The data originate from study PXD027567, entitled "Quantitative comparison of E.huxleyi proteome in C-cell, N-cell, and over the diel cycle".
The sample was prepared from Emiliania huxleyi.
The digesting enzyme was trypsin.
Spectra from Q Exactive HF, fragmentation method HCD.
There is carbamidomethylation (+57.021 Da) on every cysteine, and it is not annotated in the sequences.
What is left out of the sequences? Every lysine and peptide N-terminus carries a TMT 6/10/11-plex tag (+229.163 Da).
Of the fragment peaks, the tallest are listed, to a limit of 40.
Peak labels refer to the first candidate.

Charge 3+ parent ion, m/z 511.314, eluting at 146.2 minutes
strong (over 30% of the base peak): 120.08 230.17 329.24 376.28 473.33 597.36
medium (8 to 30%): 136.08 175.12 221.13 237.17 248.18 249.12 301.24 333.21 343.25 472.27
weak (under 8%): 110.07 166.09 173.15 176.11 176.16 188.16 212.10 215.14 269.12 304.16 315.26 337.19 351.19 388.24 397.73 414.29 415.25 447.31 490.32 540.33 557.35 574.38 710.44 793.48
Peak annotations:
376.28  y1 +K
473.33  y2 +P
237.17  y2²⁺
574.38  y3 +T
329.24  b1 +V
540.33  b3 +PN
597.36  b4 +G
710.44  b5 +I
557.35  y3-NH3
793.48  b6-H2O
301.24  a1
212.10  int(PN)
215.14  int(IT)
221.13  int(TF-CO)
249.12  int(TF)
269.12  int(PNG)
120.08  imm. F
230.17  tag ion
Top hit: VPNGITFTPK (secure)
Modifications: only the fixed ones; Formula: C66[13C]8H120N14[15N]2O18; Calculated monoisotopic mass: 1530.9176 Da; Explained intensity: 77%; Cleavages seen: 7 of 9